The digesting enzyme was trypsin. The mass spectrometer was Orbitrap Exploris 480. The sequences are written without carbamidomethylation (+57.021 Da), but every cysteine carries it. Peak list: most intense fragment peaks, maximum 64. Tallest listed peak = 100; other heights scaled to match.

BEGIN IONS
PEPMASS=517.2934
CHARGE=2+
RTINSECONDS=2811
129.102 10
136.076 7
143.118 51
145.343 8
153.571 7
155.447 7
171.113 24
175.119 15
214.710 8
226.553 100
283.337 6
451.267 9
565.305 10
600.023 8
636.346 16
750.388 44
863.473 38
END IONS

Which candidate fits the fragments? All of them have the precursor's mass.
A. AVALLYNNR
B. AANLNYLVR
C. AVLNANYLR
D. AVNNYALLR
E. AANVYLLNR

Choice C, AVLNANYLR.

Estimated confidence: 0.99
Annotated peaks: y1 175.119, y3 451.267, y4 565.305, y5 636.346, y6 750.388, y7 863.473, b2 171.113, a2 143.118, imm Y 136.076